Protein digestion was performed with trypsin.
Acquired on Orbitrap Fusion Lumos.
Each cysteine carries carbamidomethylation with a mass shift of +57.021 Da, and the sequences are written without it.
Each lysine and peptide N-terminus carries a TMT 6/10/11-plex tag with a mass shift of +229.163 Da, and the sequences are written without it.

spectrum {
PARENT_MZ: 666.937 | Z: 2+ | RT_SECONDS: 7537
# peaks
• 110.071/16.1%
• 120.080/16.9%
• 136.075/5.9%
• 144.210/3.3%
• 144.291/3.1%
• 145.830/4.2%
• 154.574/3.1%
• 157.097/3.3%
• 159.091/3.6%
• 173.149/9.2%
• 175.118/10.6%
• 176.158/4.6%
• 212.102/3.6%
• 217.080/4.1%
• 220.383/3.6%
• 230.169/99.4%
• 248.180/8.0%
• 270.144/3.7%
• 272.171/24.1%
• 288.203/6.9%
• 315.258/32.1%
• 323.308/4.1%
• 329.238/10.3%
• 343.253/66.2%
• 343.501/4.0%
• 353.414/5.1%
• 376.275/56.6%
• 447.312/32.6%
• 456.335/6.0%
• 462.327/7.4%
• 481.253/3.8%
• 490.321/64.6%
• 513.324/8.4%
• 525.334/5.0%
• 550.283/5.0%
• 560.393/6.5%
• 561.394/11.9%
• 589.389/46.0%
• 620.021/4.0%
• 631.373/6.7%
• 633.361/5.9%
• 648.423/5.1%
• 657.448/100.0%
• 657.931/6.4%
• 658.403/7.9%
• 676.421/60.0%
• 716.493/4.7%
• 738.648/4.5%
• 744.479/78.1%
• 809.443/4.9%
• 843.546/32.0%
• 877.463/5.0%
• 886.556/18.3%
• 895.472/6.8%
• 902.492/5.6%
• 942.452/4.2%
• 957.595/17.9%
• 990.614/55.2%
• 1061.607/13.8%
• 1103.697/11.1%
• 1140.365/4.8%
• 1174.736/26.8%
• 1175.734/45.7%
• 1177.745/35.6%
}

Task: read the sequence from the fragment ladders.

The neutral mass calculated from the precursor m/z 666.937 and charge 2+ is 1331.859 Da.

y series, reading in from the C-terminus, initial value water plus a proton (19.018):
y1 376.275: +357.257 = K(+229.16)
y2 447.312: +71.037 = A
y3 560.393: +113.081 = L/I
y4 657.448: +97.055 = P
y5 744.479: +87.031 = S
y6 843.546: +99.067 = V
y7 990.614: +147.068 = F
From the last y ion up to MH+: 342.25 = L/I with the terminal +229.16

b series, N-terminal residue first, counted from a proton (1.007):
b1 343.253: +342.246 = L/I with the terminal +229.16
b2 490.321: +147.068 = F
b3 589.389: +99.068 = V
b4 676.421: +87.032 = S
b6 886.556: +210.135 = perhaps L/I + P (order unknown)
b7 957.595: +71.039 = A
Remaining mass between the last b ion and MH+ - H2O: 357.26 = K(+229.16)

Match = LFVSPLAK, mass (calc.) = 1331.858 Da. These steps cannot tell L from I.

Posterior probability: 99%
Fragment assignments: y4 = 657.448; tag ion = 230.169; y5 = 744.479; b1 = 343.253; b2 = 490.321; b4 = 676.421; y1 = 376.275; y7 = 990.614; b3 = 589.389; y2 = 447.312; a1 = 315.258; y6 = 843.546; b6 = 886.556; b7 = 957.595; imm(F) = 120.080; a3 = 561.394; a2 = 462.327; y3 = 560.393; parent-H2O(2+) = 657.931; a4 = 648.423